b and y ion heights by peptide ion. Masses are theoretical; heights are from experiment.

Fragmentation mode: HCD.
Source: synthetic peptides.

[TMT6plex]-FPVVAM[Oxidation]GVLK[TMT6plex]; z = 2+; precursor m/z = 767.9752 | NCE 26
376.276;17%[y1] 377.239;100%[b1] 474.291;3%[b2] 489.360;12%[y2]
573.360;13%[b3] 579.860;26%[y9^2] 588.428;2%[y3] 645.450;10%[y4]
672.428;19%[b4] 743.465;10%[b5] 792.485;6%[y5] 863.522;15%[y6]
890.501;3%[b6] 962.591;7%[y7] 1046.591;4%[b8] 1158.712;53%[y9]

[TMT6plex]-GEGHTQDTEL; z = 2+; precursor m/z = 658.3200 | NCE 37
356.185;41%[b5^2] 416.234;17%[b2] 420.214;30%[b6^2] 473.256;29%[b3]
477.728;100%[b7^2] 528.251;16%[b8^2] 592.773;19%[b9^2] 610.315;55%[b4]
711.362;23%[b5] 839.421;10%[b6] 954.448;11%[b7]

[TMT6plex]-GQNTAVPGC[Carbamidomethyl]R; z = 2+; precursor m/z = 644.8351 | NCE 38
175.119;50%[y1] 287.192;14%[b1] 415.250;13%[b2] 489.224;82%[y4]
529.293;15%[b3] 588.292;10%[y5] 630.341;15%[b4] 659.329;13%[y6]
701.378;89%[b5] 760.377;15%[y7] 800.446;100%[b6] 874.420;17%[y8]

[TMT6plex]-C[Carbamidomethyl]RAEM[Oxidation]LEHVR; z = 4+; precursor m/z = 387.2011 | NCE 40
175.119;61%[y1] 206.127;19%[y3^2] 273.655;19%[b2^2] 274.187;52%[y2]
309.173;14%[b3^2] 373.694;100%[b4^2] 390.201;5%[b1] 411.246;35%[y3]
447.212;7%[b5^2] 540.289;15%[y4] 653.373;3%[y5] 746.382;6%[b4]

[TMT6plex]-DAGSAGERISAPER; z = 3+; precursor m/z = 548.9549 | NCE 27
175.119;88%[y1] 336.687;2%[y6^2] 345.197;14%[b1] 401.214;5%[y3]
414.738;13%[y7^2] 472.251;7%[y4] 473.256;4%[b3] 479.259;3%[y8^2]
487.249;33%[b8^2] 543.289;39%[y10^2] 543.791;5%[b9^2] 559.283;18%[y5]
560.288;12%[b4] 586.805;2%[y11^2] 587.307;5%[b10^2] 615.315;4%[y12^2]
622.825;39%[b11^2] 631.325;6%[b5] 650.834;22%[y13^2] 671.352;2%[b12^2]
672.367;14%[y6] 688.346;4%[b6] 735.873;100%[b13^2] 817.389;8%[b7]

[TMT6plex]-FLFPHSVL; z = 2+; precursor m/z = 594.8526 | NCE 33
132.102;1%[y1] 231.170;2%[y2] 318.202;1%[y3] 377.239;4%[b1]
436.255;71%[b5^2] 455.261;3%[y4] 479.771;100%[b6^2] 490.323;19%[b2]
529.305;14%[b7^2] 552.314;8%[y5] 637.391;94%[b3] 734.444;9%[b4]
871.503;8%[b5] 958.535;1%[b6]

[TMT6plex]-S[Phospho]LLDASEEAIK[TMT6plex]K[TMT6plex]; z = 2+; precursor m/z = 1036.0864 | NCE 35
376.276;100%[y1] 397.169;36%[b1] 623.337;12%[b3] 667.408;64%[y8^2]
724.922;10%[y9^2] 733.534;80%[y2] 738.364;31%[b4] 781.464;9%[y10^2]
838.006;8%[y11^2] 846.618;29%[y3] 1046.697;29%[y5] 1175.740;19%[y6]
1262.772;35%[y7] 1333.809;80%[y8] 1448.836;43%[y9] 1561.920;21%[y10]
1675.004;12%[y11]

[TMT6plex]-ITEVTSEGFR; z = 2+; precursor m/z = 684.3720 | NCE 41
175.119;98%[y1] 322.187;10%[y2] 343.254;100%[b1] 379.209;84%[y3]
444.302;34%[b2] 508.251;10%[y4] 573.345;93%[b3] 595.283;14%[y5]
672.413;38%[b4] 696.331;12%[y6] 773.461;24%[b5] 795.400;31%[y7]
860.493;15%[b6] 924.442;10%[y8] 989.535;11%[b7] 1025.490;42%[y9]
1046.557;13%[b8]

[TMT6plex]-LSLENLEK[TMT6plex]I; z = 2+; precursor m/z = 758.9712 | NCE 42
343.254;95%[b1] 430.286;100%[b2] 489.360;81%[y2] 543.370;42%[b3]
618.402;47%[y3] 672.413;74%[b4] 693.424;17%[b8^2] 731.486;27%[y4]
786.456;85%[b5] 845.529;30%[y5] 899.540;37%[b6] 974.572;25%[y6]
1028.583;36%[b7] 1087.656;9%[y7] 1174.688;31%[y8]

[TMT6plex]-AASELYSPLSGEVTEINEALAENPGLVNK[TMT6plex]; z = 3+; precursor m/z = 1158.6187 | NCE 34
372.244;4%[b2] 376.276;12%[y1] 428.776;8%[y6^2] 490.319;41%[y2]
588.319;8%[b4] 589.387;30%[y3] 701.403;21%[b5] 702.471;12%[y4]
759.493;12%[y5] 856.545;100%[y6] 864.466;60%[b6] 951.498;74%[b7]
970.588;39%[y7] 1099.631;32%[y8] 1161.635;24%[b9] 1170.668;30%[y9]
1248.667;14%[b10] 1283.752;12%[y10] 1354.789;9%[y11] 1434.731;10%[b12]
1533.800;14%[b13] 1597.875;7%[y13]

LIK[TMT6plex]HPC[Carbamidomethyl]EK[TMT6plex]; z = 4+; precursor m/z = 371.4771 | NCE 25
227.175;3%[b2] 326.863;1%[b6^3] 333.178;4%[y3^2] 361.250;7%[b4^2]
369.878;1%[b7^3] 376.276;34%[y1] 381.704;68%[y4^2] 409.776;1%[b5^2]
419.578;43%[y6^3] 457.272;100%[y7^3] 489.791;11%[b6^2] 505.318;18%[y2]
584.433;5%[b3] 665.349;12%[y3] 721.492;2%[b4] 762.402;7%[y4]